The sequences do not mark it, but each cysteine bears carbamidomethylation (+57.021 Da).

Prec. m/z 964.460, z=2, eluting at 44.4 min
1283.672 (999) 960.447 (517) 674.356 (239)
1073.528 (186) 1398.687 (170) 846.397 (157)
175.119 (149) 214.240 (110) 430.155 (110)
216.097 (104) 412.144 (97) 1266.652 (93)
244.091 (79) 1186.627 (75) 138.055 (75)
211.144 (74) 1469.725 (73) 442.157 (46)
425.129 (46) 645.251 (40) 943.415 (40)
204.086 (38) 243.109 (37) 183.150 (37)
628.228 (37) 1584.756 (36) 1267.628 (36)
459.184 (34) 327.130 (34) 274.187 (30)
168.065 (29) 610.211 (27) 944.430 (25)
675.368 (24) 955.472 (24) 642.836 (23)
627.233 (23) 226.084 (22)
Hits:
1) TNQDADPLINGDSQNAVR (very strong, 99%)
Formula: C77H126N26O32 | Calculated mass: 1926.9031 Da | Matched intensity: 86% | Bond coverage: 12 of 17 | From protein: Uncharacterized protein (DPMN_055764, A0A9D4CT93) | Species: Dreissena polymorpha
Ion assignments:
1283.67 → y12
960.45 → y9
674.36 → y6
1073.53 → y10
1398.69 → y13
846.40 → y8
175.12 → y1
430.16 → int. QDAD
216.10 → b2
1266.65 → y12-NH3
244.09 → int. QD
1186.63 → y11
211.14 → int. PL
1469.73 → y14
442.16 → b4-NH3
645.25 → b6
943.42 → y9-NH3
243.11 → int. NQ
183.15 → int. PL-CO
628.23 → b6-NH3
1584.76 → y15
459.18 → b4
327.13 → b3-NH3
274.19 → y2
627.23 → b6-H2O

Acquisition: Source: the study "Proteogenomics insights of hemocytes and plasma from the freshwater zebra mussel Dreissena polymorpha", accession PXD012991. Species sampled: Dreissena polymorpha. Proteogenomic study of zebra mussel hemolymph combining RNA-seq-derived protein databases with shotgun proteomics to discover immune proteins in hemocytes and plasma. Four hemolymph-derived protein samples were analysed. The enzyme used for digestion was trypsin. Instrument | Q Exactive.